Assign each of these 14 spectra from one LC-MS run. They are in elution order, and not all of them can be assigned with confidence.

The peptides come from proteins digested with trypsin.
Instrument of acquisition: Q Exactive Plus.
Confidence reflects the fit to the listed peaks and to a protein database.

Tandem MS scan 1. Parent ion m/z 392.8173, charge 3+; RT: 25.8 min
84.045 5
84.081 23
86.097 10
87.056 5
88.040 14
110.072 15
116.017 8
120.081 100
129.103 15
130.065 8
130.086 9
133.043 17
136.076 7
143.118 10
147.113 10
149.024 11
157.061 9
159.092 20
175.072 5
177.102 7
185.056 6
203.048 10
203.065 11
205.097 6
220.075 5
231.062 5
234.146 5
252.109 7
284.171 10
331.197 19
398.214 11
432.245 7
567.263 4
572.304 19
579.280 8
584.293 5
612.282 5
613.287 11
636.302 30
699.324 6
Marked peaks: 84.08 (Imm-K-NH3), 87.06 (Imm-N), 88.04 (Imm-D), 110.07 (Imm-H), 129.10 (y1-H2O), 130.09 (y1-NH3), 133.04 (a1), 147.11 (y1), 159.09 (Imm-W), 220.08 (a2), 284.17 (y2), 398.21 (y3), 567.26 (y4-NH3), 584.29 (y4), 699.32 (y5)
Top candidate: C(+57.02)SDDDWNHK 0.95
Modifications: carbamidomethylation on C1 | Mass error: -0.1 ppm | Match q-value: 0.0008

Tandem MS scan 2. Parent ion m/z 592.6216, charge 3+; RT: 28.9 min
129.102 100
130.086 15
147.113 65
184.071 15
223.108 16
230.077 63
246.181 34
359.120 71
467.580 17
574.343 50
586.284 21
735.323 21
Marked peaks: 129.10 (y1-H2O), 130.09 (y1-NH3), 147.11 (y1), 230.08 (b2), 246.18 (y2), 359.12 (b3), 586.28 (b5)
Top candidate: NDEVKNDEVKNDEVK isolated at M+1 0.90
Modifications: none | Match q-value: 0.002 | Protein: Tryptophan-rich protein (PBANKA_0623100, A0A509AI62)

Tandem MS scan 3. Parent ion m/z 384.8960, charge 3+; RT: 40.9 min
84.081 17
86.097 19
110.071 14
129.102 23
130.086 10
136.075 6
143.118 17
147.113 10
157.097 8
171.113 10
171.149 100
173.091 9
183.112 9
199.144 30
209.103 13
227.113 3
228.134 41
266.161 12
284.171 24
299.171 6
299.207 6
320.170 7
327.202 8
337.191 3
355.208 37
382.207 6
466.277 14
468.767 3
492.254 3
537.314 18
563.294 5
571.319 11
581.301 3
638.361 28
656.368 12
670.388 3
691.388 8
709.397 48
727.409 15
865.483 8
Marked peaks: no ion series assigned
Top candidate: none found

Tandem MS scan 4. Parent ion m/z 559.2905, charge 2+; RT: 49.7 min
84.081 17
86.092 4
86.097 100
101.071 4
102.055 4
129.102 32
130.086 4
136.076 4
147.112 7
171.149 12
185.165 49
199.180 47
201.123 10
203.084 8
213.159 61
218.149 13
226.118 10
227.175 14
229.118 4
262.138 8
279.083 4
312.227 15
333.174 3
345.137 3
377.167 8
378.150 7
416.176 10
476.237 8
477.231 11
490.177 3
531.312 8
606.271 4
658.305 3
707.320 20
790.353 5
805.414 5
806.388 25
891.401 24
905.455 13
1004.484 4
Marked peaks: 84.08 (Imm-K-NH3), 86.10 (Imm-L/I), 101.07 (Imm-Q), 199.18 (a2), 227.18 (b2), 262.14 (y2), 345.14 (int. TDQ), 377.17 (y3), 416.18 (int. TDQA), 476.24 (y4), 658.31 (y6-NH3), 790.35 (y7), 891.40 (y8), 1004.48 (y9)
Top candidate: LLTDQAVDKD 0.99
Modifications: none | Mass error: +0.2 ppm | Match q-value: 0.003

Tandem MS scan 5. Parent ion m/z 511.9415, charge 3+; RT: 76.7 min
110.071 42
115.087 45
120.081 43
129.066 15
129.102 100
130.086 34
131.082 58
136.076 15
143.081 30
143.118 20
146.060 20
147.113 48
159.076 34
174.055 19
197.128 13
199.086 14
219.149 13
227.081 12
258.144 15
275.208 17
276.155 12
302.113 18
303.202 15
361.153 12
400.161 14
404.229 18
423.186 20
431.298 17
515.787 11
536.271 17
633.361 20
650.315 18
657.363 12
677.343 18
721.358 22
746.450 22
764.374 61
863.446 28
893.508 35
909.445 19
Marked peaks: 115.09 (a2), 120.08 (Imm-F), 129.10 (y1-H2O), 130.09 (y1-NH3), 143.08 (b2), 147.11 (y1), 258.14 (y3-NH3), 515.79 (b10++), 650.32 (b13-NH3++)
Top candidate: AAVPSIKFCLDNGAK 0.50; or something unlisted 0.50

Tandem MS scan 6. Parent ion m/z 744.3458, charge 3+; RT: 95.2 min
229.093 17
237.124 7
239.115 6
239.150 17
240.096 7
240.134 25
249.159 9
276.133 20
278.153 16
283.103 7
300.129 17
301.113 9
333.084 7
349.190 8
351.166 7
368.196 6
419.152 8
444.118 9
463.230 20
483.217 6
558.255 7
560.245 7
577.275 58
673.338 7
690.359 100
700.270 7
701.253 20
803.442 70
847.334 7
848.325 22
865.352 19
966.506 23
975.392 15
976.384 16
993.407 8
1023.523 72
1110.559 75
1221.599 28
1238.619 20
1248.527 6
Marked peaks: 229.09 (int. NN), 239.15 (b2-H2O), 240.13 (b2-NH3), 276.13 (int. FQ), 278.15 (y2), 300.13 (int. NNA), 333.08 (int. N(+0.98)GC(+57.02)), 349.19 (y3), 368.20 (b3-H2O), 463.23 (y4), 483.22 (b4-H2O), 558.26 (b5), 560.25 (y5-NH3), 577.28 (y5), 673.34 (y6-NH3), 690.36 (y6), 700.27 (b6-H2O), 701.25 (b6-NH3), 803.44 (y7), 847.33 (b7-H2O), 848.33 (b7-NH3), 865.35 (b7), 966.51 (y8), 975.39 (b8-H2O), 976.38 (b8-NH3), 993.41 (b8), 1023.52 (y9), 1110.56 (y10), 1221.60 (y11-NH3), 1238.62 (y11)
Top candidate: QKEN(+0.98)GC(+57.02)FQQSGYLLNNAMK 0.98
Modifications: deamidation on N4 and carbamidomethylation on C6 | Mass error: +0.4 ppm

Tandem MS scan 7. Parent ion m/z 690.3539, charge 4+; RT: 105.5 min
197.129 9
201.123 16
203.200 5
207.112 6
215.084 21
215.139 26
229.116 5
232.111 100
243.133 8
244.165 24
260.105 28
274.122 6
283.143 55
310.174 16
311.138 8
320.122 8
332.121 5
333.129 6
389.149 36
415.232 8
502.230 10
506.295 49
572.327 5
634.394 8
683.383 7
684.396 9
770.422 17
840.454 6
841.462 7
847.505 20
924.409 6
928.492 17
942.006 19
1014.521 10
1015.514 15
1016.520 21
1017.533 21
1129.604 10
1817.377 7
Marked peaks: 197.13 (int. PV), 201.12 (int. VE-CO), 215.14 (int. EI-CO), 229.12 (int. VE), 232.11 (a2), 243.13 (int. EI), 260.11 (b2), 274.12 (int. LC(+57.02)), 310.17 (y2), 389.15 (b3), 502.23 (b4), 506.30 (y4), 634.39 (y5), 847.51 (y7), 942.01 (y17++)
Top candidate: C(+57.02)VEILC(+57.02)TPPRVEN(+0.98)GDGINVKPVYK 0.90
Modifications: carbamidomethylation on C1, carbamidomethylation on C6 and deamidation on N13 | Mass error: +1.3 ppm

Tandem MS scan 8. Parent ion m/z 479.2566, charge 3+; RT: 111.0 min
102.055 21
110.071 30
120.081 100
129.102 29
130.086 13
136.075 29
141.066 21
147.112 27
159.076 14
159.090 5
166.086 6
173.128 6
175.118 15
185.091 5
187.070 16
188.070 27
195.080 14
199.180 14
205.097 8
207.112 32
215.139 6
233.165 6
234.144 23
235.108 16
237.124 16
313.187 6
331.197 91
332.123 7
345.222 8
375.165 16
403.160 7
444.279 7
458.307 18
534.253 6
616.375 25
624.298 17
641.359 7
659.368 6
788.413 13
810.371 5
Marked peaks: 102.06 (Imm-E), 120.08 (Imm-F), 129.10 (y1-H2O), 130.09 (y1-NH3), 147.11 (y1), 159.08 (a2), 185.09 (int. PS), 187.07 (b2), 207.11 (int. SF-CO), 215.14 (int. TL), 234.14 (y2), 235.11 (int. SF), 313.19 (y3-H2O), 331.20 (y3), 403.16 (b4-H2O), 444.28 (y4), 534.25 (b5), 641.36 (y6-H2O), 659.37 (y6), 788.41 (y7)
Top candidate: ADSFLLENTLPSK isolated at M+1 0.99
Modifications: none | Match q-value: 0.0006

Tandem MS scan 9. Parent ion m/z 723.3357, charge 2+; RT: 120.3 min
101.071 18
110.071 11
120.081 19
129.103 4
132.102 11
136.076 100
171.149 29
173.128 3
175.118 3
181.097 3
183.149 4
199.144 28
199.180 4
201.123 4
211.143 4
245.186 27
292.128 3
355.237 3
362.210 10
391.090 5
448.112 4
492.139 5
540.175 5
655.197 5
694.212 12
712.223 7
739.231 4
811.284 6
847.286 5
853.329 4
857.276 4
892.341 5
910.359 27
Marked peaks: 101.07 (Imm-Q), 132.10 (y1), 136.08 (Imm-Y), 171.15 (a2), 199.14 (b2), 245.19 (y2), 292.13 (int. YQ), 362.21 (b3), 391.09 (int. C(+57.02)DD), 448.11 (int. C(+57.02)DDG), 492.14 (int. TC(+57.02)DD), 540.18 (int. YTC(+57.02)D), 892.34 (b8-H2O), 910.36 (b8)
Top candidate: VVYTC(+57.02)DDGYQLL 0.99
Modifications: carbamidomethylation on C5 | Mass error: +1.7 ppm | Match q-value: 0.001

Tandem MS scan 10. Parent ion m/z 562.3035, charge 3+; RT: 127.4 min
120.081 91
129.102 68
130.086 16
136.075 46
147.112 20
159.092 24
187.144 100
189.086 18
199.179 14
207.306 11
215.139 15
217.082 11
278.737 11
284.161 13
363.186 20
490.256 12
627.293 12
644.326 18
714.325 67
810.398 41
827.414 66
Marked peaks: 129.10 (y1-H2O), 130.09 (y1-NH3), 136.08 (Imm-Y), 147.11 (y1), 187.14 (a2), 189.09 (int. ST), 215.14 (b2), 217.08 (int. ES), 363.19 (y3), 490.26 (y13+++), 627.29 (y5), 644.33 (b6), 714.33 (y6), 810.40 (y7-NH3), 827.41 (y7)
Top candidate: TIESVNVIISTYTDK isolated at M+2 0.99
Modifications: none | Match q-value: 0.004 | Protein: Elongation factor 2, putative (PBANKA_1314800, A0A509AQB1)

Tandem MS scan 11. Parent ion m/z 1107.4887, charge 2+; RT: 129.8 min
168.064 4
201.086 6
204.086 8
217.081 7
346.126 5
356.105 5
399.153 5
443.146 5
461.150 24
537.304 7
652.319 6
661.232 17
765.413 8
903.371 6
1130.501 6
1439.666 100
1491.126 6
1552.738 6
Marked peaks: 201.09 (b2), 217.08 (int. ES), 346.13 (int. ESE), 399.15 (b4-H2O), 461.15 (int. SEED), 537.30 (y4), 652.32 (y5), 661.23 (b6), 765.41 (y6), 1439.67 (y12), 1552.74 (y13)
Top candidate: AESEEDIPADDFELDNLYK isolated at M+1 0.90
Modifications: none | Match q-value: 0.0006 | Protein: Merozoite surface protein 1 (PBANKA_0831000, A0A509ALB2)

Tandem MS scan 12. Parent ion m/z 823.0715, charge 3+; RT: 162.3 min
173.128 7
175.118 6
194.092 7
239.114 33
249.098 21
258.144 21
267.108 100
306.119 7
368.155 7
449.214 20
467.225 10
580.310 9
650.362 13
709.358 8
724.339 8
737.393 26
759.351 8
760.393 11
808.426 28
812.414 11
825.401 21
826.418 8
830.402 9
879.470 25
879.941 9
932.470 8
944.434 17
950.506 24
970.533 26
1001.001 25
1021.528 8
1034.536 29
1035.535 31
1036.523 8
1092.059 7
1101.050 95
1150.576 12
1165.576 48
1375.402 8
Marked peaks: 175.12 (y1), 239.11 (a2), 249.10 (b2-H2O), 267.11 (b2), 368.16 (b3), 449.21 (b4-H2O), 467.23 (b4), 580.31 (b5), 650.36 (y6), 709.36 (b6), 737.39 (y7), 759.35 (b14++), 808.43 (y8), 830.40 (b16++), 879.47 (y9), 879.94 (y18++), 950.51 (y10), 1001.00 (y20++), 1021.53 (y11), 1092.06 (y22-H2O++), 1101.05 (y22++), 1150.58 (y12), 1165.58 (y23++)
Top candidate: HETVLELTESGVEAAAASAISFGR + a sodium ion in place of a proton (+21.982 Da) (site open) 0.90

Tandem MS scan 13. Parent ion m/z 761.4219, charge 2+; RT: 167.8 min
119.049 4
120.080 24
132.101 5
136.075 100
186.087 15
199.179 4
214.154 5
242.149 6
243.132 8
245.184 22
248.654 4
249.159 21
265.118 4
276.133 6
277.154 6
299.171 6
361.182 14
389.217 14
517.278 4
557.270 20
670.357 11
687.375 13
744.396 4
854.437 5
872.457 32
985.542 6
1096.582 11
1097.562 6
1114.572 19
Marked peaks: 120.08 (Imm-F), 132.10 (y1), 136.08 (Imm-Y), 186.09 (int. QG), 214.15 (a2), 242.15 (b2), 243.13 (int. LE), 245.18 (y2), 249.16 (int. YL-CO), 276.13 (int. FQ), 277.15 (int. YL), 299.17 (int. QGL), 389.22 (b3), 517.28 (b4), 557.27 (b5-NH3), 670.36 (b6-NH3), 687.38 (b6), 744.40 (b7), 854.44 (b8-H2O), 872.46 (b8), 985.54 (b9), 1096.58 (b10-H2O), 1097.56 (b10-NH3), 1114.57 (b10)
Top candidate: QLFQGLGQLEYLL 0.99
Modifications: none | Mass error: +3.5 ppm | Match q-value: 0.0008

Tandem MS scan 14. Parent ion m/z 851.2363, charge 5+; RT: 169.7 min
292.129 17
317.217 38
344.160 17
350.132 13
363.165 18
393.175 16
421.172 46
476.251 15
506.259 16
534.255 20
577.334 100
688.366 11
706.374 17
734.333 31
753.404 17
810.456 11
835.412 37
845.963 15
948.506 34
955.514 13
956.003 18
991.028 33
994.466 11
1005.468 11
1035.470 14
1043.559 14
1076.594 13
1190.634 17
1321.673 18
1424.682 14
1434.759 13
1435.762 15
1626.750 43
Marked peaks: 292.13 (int. AGY), 317.22 (y3), 350.13 (int. GEY), 363.17 (int. AGYA), 393.18 (a4), 421.17 (b4), 506.26 (a5), 534.26 (b5), 577.33 (y5), 688.37 (y6-H2O), 706.37 (y6), 734.33 (b7), 753.40 (y13++), 835.41 (y7), 948.51 (y8), 955.51 (y17++), 991.03 (y18++), 994.47 (b17++), 1035.47 (b18-NH3++), 1076.59 (y9), 1190.63 (y10), 1321.67 (y11), 1434.76 (y12), 1435.76 (y12 M+1), 1626.75 (b14)
Top candidate: AGEYIEASYMNLQRPYTVAIAGYALALMNKLEEPYLGK isolated at M+1 0.90
Modifications: none | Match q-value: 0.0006